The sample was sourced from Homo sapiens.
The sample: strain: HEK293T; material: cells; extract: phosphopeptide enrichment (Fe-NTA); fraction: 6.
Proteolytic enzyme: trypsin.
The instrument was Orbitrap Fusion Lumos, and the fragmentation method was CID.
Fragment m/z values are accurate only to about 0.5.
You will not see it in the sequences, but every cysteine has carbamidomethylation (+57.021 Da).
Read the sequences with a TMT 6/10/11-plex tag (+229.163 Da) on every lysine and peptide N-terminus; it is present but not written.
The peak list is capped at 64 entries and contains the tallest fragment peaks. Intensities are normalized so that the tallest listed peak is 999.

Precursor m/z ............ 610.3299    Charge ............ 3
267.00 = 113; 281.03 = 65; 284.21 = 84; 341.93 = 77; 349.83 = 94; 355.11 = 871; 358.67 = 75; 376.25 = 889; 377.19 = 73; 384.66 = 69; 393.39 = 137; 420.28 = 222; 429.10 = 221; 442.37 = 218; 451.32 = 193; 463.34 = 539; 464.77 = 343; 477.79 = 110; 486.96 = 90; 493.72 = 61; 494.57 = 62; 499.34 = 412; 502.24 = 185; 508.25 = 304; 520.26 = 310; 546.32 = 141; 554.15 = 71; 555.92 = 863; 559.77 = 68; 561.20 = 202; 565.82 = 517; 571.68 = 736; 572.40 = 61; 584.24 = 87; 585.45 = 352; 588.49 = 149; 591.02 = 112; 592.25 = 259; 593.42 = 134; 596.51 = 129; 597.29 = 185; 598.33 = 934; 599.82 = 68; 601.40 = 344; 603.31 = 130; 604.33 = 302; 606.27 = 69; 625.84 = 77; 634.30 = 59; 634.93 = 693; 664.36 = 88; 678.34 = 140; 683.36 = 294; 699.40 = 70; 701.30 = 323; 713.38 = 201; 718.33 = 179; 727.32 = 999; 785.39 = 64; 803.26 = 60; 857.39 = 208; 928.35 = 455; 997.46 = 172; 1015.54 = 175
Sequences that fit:
#1 QILDSAASLT(ph)GSK	95%
Chemical formula: C70[13C]8H136N17[15N]2O28P; Calculated monoisotopic mass: 1827.9749 Da; Matched intensity: 60%; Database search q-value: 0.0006; From protein: Proliferation marker protein Ki-67 (MKI67, P46013); Order taken from the database: Q1-L3, S5-A6
Peak identities:
727.32 → b_12++
376.25 → y_1
555.92 → b_9-H2O++
634.93 → b_11-H3PO4++
463.34 → y_2
565.82 → y_9++
928.35 → b_7
499.34 → b_8-H2O++
464.77 → b_7++
701.30 → y_4
520.26 → y_3
508.25 → b_8++
604.33 → p-H2O+++
420.28 → b_6-H2O++
429.10 → b_6++
442.37 → y_6-H2O++
857.39 → b_6
451.32 → y_6++
502.24 → y_3-H2O
718.33 → b_12-H2O++
1015.54 → b_8
997.46 → b_8-H2O
678.34 → b_12-H3PO4++
603.31 → y_4-H3PO4
477.79 → y_7-H2O++
486.96 → y_7++
584.24 → b_3
358.67 → y_5-H3PO4++
377.19 → y_1 isotope
699.40 → b_4
606.27 → b_10-H3PO4++